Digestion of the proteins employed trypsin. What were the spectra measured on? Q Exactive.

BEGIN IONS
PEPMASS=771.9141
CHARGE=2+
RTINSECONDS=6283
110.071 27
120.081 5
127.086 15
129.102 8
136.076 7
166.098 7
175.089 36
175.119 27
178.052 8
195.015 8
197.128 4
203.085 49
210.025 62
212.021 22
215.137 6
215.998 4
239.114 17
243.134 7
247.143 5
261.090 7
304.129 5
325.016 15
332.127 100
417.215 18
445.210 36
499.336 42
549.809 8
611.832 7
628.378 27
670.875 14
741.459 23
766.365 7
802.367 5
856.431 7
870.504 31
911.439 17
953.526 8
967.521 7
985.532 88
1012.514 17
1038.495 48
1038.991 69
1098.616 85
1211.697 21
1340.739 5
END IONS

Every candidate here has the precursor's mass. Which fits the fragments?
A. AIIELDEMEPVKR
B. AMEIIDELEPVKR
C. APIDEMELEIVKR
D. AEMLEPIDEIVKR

AMEIIDELEPVKR, option B. b and y ions matched in the spectrum: 3 for A, 15 for B, 1 for C and 6 for D.

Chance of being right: 99%
Assignments: 332.13: b3; 985.53: y8; 1098.62: y9; 203.09: b2; 499.34: y4; 175.09: a2; 445.21: b4; 870.50: y7; 628.38: y5; 175.12: y1; 741.46: y6; 1211.70: y10; 417.22: a4; 670.88: y11^2; 549.81: y9^2; 243.13: int. EI; 261.09: int. ME; 967.52: y8-H2O; 215.14: int. EI-CO; 1340.74: y11; 802.37: b7; 304.13: a3; 197.13: int. PV